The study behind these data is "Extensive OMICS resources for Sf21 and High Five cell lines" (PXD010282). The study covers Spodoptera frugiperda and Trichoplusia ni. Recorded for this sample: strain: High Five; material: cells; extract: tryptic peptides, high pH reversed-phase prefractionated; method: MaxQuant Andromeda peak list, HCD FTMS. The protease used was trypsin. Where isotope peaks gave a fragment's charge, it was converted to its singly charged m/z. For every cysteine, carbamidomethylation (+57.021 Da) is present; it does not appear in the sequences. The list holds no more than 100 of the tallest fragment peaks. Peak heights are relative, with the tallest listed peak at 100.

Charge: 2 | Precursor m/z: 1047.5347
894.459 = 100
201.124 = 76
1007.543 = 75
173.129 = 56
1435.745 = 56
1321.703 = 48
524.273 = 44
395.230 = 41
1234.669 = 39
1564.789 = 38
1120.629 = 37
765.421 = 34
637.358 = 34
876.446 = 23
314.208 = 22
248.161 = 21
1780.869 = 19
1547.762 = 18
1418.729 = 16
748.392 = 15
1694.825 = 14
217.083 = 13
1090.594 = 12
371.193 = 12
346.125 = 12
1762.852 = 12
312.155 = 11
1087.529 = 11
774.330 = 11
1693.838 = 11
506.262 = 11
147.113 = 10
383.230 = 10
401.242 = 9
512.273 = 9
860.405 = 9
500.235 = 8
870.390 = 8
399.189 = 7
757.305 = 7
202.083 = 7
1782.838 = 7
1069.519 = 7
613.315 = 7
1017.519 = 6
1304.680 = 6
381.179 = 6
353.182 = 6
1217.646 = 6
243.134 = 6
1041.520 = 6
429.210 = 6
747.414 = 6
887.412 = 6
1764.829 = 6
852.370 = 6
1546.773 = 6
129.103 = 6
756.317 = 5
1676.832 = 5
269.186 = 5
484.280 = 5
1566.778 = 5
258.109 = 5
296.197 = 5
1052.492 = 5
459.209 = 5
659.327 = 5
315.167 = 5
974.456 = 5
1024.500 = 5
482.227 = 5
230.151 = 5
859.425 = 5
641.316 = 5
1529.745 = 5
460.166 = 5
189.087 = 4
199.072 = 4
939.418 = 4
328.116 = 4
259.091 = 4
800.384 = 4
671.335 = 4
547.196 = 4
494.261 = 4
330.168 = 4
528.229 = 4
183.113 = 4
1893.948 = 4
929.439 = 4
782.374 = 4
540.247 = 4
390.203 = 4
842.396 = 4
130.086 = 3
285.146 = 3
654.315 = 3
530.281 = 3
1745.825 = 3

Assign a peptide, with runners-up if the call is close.
SLLSEENSNLIEQLEFTK
Chance of being right: 99%

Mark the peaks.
[(129.103, "y(1)-H2O"), (130.086, "y(1)-NH3"), (147.113, "y(1)"), (173.129, "a(2)"), (183.113, "b(2)-H2O"), (189.087, "int SE-CO"), (199.072, "int SE-H2O"), (201.124, "b(2)"), (202.083, "int NS"), (217.083, "int SE"), (230.151, "y(2)-H2O"), (243.134, "int IE"), (248.161, "y(2)"), (258.109, "int EQ"), (259.091, "int EE"), (296.197, "b(3)-H2O"), (312.155, "int LSE-H2O"), (314.208, "b(3)"), (315.167, "int SNL"), (328.116, "int SEE-H2O"), (330.168, "int LSE"), (346.125, "int SEE"), (353.182, "int IEQ-H2O"), (371.193, "int IEQ"), (383.230, "b(4)-H2O"), (390.203, "int LEF"), (395.230, "y(3)"), (401.242, "b(4)"), (429.210, "int NSNL"), (459.209, "int LSEE"), (460.166, "int SEEN"), (484.280, "int LIEQ"), (500.235, "int EQLE"), (506.262, "y(4)-H2O"), (512.273, "b(5)-H2O"), (524.273, "y(4)"), (530.281, "b(5)"), (637.358, "y(5)"), (641.316, "b(6)-H2O"), (659.327, "b(6)"), (748.392, "y(6)-NH3"), (765.421, "y(6)"), (842.396, "b(8)-H2O"), (860.405, "b(8)"), (876.446, "y(7)-H2O"), (894.459, "y(7)"), (1007.543, "y(8)"), (1069.519, "b(10)-H2O"), (1087.529, "b(10)"), (1120.629, "y(9)"), (1217.646, "y(10)-NH3"), (1234.669, "y(10)"), (1304.680, "y(11)-NH3"), (1321.703, "y(11)"), (1418.729, "y(12)-NH3"), (1435.745, "y(12)"), (1546.773, "y(13)-H2O"), (1547.762, "y(13)-NH3"), (1564.789, "y(13)"), (1693.838, "y(14)"), (1762.852, "y(15)-H2O"), (1780.869, "y(15)"), (1893.948, "y(16)")]

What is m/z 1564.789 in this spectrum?
At m/z 1564.789: y(13), corresponding to the last 13 residues (ENSNLIEQLEFTK), charge 1+.

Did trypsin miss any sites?
No missed sites.

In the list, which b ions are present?
b2, b3, b4, b5, b6, b8 and b10.

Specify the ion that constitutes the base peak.
That peak, m/z 894.459, is y(7): the last 7 residues (EQLEFTK), charge 1+.